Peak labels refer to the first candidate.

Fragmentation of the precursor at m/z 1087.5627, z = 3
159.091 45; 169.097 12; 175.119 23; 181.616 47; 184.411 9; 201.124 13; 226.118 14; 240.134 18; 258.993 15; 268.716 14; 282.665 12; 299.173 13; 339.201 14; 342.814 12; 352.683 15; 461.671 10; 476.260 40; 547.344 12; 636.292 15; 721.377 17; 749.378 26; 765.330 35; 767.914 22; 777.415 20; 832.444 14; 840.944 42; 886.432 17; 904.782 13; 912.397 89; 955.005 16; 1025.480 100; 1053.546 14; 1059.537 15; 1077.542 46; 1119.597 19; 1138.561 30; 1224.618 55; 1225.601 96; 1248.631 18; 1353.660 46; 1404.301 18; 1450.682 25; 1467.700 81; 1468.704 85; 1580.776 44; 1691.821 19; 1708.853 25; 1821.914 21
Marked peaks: 175.119 = y1; 201.124 = int SI; 240.134 = b2; 339.201 = b3; 476.260 = b4; 636.292 = b5; 721.377 = a6; 749.378 = b6; 765.330 = y6; 767.914 = b13-H2O^2; 832.444 = b14-NH3^2; 840.944 = b14^2; 912.397 = y7; 1025.480 = y8; 1053.546 = b18-NH3^2; 1059.537 = b9-H2O; 1077.542 = b9; 1138.561 = y9; 1224.618 = b10; 1225.601 = y10; 1353.660 = y11; 1450.682 = y12-NH3; 1467.700 = y12; 1468.704 = y12 iso1; 1580.776 = y13; 1691.821 = y14-NH3; 1708.853 = y14; 1821.914 = y15
Best hit: (pyro)-QKVHC(cam)LNTLFSKLQINQSIIFC(cam)NSTQR
Probability: 99%
Modifications: cyclisation to pyroglutamate on the N-terminus, carbamidomethylation on C5 and carbamidomethylation on C22 | Formula: C142H230N42O42S2 | Precursor mass error: +2.1 ppm | Bond coverage: 18 of 26 | Protein: ATP-dependent RNA helicase me31b (me31B, P23128) | Neutral mass: 3259.666 Da | Residues the ladder does not order: Q1-K2, N7-L9, S11-K12, C22-Q26

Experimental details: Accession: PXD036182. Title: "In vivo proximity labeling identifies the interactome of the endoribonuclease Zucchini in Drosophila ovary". Organism(s): Drosophila melanogaster. Experimental condition: material: ovary; extract: streptavidin-enriched biotinylated peptides. The digestion used trypsin. Run on Orbitrap Eclipse, fragmented with HCD.